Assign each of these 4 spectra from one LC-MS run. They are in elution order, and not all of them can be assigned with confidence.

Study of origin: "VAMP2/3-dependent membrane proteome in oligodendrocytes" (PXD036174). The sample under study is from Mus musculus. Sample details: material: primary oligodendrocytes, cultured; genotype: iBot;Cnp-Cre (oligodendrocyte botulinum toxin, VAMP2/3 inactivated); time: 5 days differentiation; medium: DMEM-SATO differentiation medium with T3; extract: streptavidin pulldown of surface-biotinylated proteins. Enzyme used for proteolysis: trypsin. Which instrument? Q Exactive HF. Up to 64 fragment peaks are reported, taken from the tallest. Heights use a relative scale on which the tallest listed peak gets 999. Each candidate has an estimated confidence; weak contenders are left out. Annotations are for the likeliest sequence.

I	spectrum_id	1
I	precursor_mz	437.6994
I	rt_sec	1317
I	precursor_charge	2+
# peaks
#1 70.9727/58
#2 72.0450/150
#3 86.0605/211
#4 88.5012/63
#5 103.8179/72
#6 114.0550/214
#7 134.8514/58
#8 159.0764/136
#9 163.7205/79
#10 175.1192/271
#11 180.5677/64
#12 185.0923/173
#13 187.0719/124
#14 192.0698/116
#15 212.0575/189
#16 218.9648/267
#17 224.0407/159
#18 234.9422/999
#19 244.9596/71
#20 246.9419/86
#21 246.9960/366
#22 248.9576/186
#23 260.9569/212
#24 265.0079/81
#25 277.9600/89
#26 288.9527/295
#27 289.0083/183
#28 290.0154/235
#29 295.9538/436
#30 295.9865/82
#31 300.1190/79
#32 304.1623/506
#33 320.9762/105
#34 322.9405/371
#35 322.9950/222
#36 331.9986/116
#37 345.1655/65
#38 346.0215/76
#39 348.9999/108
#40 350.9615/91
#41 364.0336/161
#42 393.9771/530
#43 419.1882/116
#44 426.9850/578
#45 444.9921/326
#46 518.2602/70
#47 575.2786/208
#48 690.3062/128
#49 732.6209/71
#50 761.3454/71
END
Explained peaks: [(86.0605, "a1"), (114.0550, "b1"), (175.1192, "y1"), (185.0923, "b2"), (300.1190, "b3"), (304.1623, "y2"), (419.1882, "y3"), (518.2602, "y4"), (575.2786, "y5"), (690.3062, "y6"), (761.3454, "y7")]
Proposed sequence: (ac)-AADGVDER
Confidence: 0.99
Calculated mass: 873.3828 Da
Precursor mass error: +1.6 ppm
Intensity explained: 21%
Bonds covered: 7 of 7

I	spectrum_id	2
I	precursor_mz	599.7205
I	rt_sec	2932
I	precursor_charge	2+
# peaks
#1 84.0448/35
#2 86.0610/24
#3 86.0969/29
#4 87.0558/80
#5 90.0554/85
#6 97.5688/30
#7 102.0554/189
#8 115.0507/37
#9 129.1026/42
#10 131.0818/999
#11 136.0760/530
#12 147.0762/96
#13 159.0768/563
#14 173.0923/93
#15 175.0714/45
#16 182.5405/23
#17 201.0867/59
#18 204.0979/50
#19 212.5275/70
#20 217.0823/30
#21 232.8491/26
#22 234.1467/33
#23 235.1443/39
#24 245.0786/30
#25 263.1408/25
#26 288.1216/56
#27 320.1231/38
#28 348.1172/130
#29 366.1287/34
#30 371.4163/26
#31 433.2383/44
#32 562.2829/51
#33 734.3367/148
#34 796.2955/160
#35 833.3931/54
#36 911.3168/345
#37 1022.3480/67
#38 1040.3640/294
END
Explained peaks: -
Proposed sequence: no confident match

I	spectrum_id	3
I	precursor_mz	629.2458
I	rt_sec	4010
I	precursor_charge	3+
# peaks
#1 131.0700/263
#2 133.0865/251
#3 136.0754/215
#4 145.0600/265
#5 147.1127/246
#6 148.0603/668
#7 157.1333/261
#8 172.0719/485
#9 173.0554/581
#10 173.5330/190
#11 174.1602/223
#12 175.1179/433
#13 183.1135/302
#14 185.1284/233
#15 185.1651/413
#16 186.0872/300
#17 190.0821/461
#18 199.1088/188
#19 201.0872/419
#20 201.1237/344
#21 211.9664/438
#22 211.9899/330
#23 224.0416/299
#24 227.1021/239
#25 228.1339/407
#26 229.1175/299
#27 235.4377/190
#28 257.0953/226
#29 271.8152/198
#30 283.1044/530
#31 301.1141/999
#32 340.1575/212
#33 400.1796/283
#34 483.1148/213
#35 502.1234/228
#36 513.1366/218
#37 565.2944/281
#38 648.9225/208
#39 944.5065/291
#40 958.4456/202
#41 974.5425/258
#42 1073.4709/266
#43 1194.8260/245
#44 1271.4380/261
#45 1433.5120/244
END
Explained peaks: -
Proposed sequence: unknown

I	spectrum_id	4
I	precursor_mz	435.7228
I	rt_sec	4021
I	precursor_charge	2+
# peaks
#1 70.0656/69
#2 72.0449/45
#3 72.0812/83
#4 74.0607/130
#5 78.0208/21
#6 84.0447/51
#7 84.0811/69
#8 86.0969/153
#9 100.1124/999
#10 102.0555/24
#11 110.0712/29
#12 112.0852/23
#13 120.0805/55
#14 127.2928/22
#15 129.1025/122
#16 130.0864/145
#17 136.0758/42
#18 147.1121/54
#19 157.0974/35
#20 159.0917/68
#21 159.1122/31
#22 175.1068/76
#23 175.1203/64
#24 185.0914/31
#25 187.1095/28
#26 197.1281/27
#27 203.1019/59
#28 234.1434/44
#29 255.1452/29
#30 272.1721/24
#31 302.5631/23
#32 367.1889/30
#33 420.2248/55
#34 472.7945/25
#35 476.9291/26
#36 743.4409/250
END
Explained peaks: [(74.0607, "a1"), (84.0811, "immonium K-NH3"), (120.0805, "immonium F"), (129.1025, "y1-H2O"), (130.0864, "y1-NH3"), (147.1121, "y1"), (159.0917, "immonium W"), (175.1068, "a2"), (185.0914, "b2-H2O"), (203.1019, "b2"), (234.1434, "y2"), (420.2248, "y3")]
Proposed sequence: TTTFWSK
Confidence: 0.98
Calculated mass: 869.4283 Da
Precursor mass error: +3.1 ppm
Intensity explained: 30%
Bonds covered: 4 of 6